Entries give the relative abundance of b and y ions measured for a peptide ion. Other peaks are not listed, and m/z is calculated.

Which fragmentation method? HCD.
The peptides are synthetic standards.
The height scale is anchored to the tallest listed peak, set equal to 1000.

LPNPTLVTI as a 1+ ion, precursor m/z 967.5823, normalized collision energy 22
```text
854.498;81 y8
836.488;260 b8
757.445;78 y7
735.440;1000 b7
643.403;293 y6
636.372;413 b6
523.287;129 b5
422.240;12 b4
325.187;34 b3
211.144;8 b2
```

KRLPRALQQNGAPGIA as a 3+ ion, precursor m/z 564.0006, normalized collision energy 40
```text
744.431;1000 b14^2
667.394;755 b12^2
631.876;692 b11^2
603.365;141 b10^2
546.343;82 b9^2
485.272;16 y6
482.314;86 b8^2
418.285;27 b7^2
398.287;20 b3
357.213;202 y4
285.203;43 b2
260.160;15 y3
203.139;120 y2
```

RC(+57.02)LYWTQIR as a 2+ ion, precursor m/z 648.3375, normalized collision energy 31
```text
1139.567;746 y8
1121.556;314 b8
1008.472;550 b7
979.536;465 y7
880.413;341 b6
866.452;385 y6
779.366;436 b5
703.389;124 y5
593.286;297 b4
288.203;125 y2
175.119;1000 y1
```

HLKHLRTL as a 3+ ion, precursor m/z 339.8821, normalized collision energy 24
```text
639.394;274 y5
502.335;1000 y4
440.790;282 y7^2
393.248;79 b6^2
389.251;291 y3
384.248;137 y6^2
379.245;169 b3
320.200;920 y5^2
258.656;94 b4^2
251.150;403 b2
190.126;46 b3^2
132.102;124 y1
```

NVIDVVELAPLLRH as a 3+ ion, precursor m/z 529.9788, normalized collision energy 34
```text
1261.726;13 y11
1146.699;18 y10
1047.631;117 y9
948.562;269 y8
882.493;4 b8
819.520;236 y7
769.409;45 b7
737.443;2 y13^2
706.436;391 y6
687.909;44 y12^2
640.366;40 b6
635.399;1000 y5
631.367;38 y11^2
573.853;27 y10^2
541.298;79 b5
538.346;84 y4
524.319;64 y9^2
474.785;34 y8^2
442.230;86 b4
425.262;117 y3
410.264;27 y7^2
353.722;71 y6^2
327.203;97 b3
318.203;553 y5^2
312.178;94 y2
269.677;8 y4^2
214.119;685 b2
156.077;138 y1
```

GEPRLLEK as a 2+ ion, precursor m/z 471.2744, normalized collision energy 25
```text
795.436;393 b7
755.477;309 y6
666.393;145 b6
553.309;39 b5
502.324;8 y4
442.764;13 y7^2
440.225;7 b4
398.222;12 b7^2
389.239;9 y3
378.242;1000 y6^2
276.155;80 y2
187.071;134 b2
147.113;214 y1
```

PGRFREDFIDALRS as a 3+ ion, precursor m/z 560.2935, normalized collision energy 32
```text
936.479;32 y8
821.452;326 y7
709.365;89 b12^2
684.849;38 y11^2
674.383;80 y6
652.823;137 b11^2
617.304;434 b10^2
561.299;216 y5
559.791;71 b9^2
446.272;251 y4
429.714;1000 b7^2
375.235;31 y3
372.201;45 b6^2
311.183;18 b3
307.680;46 b5^2
262.151;9 y2
106.050;43 y1
```

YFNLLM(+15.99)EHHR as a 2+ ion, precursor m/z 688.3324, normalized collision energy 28
```text
1212.594;32 y9
1201.546;139 b9
1065.526;682 y8
1064.487;143 b8
951.483;348 y7
927.428;49 b7
838.399;876 y6
798.385;40 b6
725.315;755 y5
651.350;100 b5
606.801;622 y9^2
578.279;354 y4
538.266;331 b4
533.267;1000 y8^2
476.245;167 y7^2
449.237;416 y3
425.182;956 b3
419.703;77 y6^2
363.161;19 y5^2
312.178;667 y2
311.139;519 b2
175.119;537 y1
```

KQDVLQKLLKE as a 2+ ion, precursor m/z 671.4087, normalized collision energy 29
```text
1213.715;148 y10
1085.656;315 y9
1066.662;437 b9
970.630;125 y8
953.578;241 b8
871.561;214 y7
840.494;139 b7
758.477;126 y6
712.399;172 b6
630.419;186 y5
607.361;281 y10^2
597.882;1000 b10^2
584.340;177 b5
543.332;9 y9^2
533.835;270 b9^2
502.324;138 y4
477.293;171 b8^2
471.256;149 b4
420.751;16 b7^2
389.239;258 y3
372.188;189 b3
276.155;901 y2
257.161;189 b2
148.060;53 y1
```

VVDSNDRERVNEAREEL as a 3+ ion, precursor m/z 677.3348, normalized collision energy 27
```text
959.479;135 y8
916.430;318 y15^2
860.411;147 y7
707.339;910 b12^2
700.866;1000 y11^2
642.818;133 b11^2
630.273;220 b6
622.815;125 y10^2
617.325;569 y5
558.294;383 y9^2
536.263;239 b9^2
314.171;92 b3
199.144;418 b2
132.102;155 y1
```

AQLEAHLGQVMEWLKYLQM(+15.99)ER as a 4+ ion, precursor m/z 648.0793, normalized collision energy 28
```text
1542.744;8 y11
1282.661;9 y9
1096.582;15 y8
1074.540;22 y17^2
1047.558;15 b10
1039.021;23 y16^2
983.498;70 y7
970.492;120 y15^2
949.485;15 b16^2
948.490;26 b9
913.950;191 y14^2
885.439;34 y13^2
855.403;145 y6
840.091;23 y20^3
821.410;73 y12^2
820.431;13 b8
797.405;1000 y19^3
771.876;130 y11^2
763.410;12 b7
759.710;166 y18^3
716.696;120 y17^3
706.356;101 y10^2
693.017;112 y16^3
692.340;62 y5
650.326;14 b6
647.330;9 y15^3
641.834;102 y9^2
633.326;12 b16^3
579.255;49 y4
548.795;43 y8^2
524.283;13 b10^2
492.253;56 y7^2
474.749;10 b9^2
428.205;9 y6^2
313.187;39 b3
304.162;9 y2
200.103;411 b2
175.119;24 y1
```